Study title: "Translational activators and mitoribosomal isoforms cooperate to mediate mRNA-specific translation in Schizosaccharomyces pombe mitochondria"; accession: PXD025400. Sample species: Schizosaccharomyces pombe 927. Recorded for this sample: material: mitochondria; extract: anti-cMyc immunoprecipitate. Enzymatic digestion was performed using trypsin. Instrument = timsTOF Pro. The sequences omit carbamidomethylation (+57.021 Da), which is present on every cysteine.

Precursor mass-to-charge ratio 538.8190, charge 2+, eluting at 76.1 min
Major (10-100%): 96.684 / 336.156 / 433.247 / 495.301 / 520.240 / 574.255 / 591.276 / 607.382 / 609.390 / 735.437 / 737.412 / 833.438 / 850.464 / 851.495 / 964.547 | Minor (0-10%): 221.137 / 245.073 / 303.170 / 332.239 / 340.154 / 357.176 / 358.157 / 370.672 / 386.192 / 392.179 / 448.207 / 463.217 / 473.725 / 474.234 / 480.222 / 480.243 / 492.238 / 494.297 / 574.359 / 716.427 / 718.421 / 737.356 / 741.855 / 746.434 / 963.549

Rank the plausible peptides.
LLDQIYALK
How sure: confident, 99%
Not ruled out: none close

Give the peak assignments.
357.176  int LDQ
494.297  y4
520.240  int DQIY
607.382  y5
718.421  y6-17
735.437  y6
833.438  y7-17
850.464  y7
963.549  y8